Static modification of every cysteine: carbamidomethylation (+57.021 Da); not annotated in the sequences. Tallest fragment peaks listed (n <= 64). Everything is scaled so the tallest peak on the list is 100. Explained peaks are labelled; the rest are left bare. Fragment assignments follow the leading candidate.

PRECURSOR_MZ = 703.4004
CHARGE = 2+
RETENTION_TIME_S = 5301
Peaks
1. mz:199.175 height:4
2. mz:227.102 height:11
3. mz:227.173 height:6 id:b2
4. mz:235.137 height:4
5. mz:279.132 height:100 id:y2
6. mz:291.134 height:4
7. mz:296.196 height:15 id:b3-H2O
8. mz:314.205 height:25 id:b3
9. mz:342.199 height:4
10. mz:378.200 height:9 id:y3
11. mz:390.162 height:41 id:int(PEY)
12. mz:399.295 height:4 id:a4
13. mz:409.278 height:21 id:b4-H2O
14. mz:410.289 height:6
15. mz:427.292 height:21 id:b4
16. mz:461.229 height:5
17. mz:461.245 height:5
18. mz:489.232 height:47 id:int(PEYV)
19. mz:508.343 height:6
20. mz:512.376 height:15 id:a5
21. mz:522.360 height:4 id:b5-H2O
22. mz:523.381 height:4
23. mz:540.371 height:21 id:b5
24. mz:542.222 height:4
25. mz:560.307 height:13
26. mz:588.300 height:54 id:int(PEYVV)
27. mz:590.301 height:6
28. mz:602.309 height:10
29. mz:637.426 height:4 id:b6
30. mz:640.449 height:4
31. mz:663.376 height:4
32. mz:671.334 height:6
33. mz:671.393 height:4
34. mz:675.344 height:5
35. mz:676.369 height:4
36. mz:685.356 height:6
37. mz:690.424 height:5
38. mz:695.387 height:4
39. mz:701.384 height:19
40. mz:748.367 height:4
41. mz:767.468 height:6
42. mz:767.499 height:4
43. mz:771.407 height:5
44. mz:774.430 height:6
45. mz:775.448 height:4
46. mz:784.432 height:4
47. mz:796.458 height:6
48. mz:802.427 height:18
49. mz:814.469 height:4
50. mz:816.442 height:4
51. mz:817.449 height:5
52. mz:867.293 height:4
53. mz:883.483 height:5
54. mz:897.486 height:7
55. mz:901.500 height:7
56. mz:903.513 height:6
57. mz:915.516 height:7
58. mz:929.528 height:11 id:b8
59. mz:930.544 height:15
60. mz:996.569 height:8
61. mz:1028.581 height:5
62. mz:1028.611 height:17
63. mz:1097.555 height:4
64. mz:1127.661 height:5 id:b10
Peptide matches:
1) LLSLLPEYVVPY	0.99
Modifications: none; Error: -3.0 ppm; Bond coverage: 8 of 11; Neutral mass: 1404.786 Da

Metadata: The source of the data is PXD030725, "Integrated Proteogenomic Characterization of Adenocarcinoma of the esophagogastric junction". Sample source (organism): Homo sapiens. Sample details: material: esophagogastric junction tissue. Protease used: trypsin. Spectra from autoflex.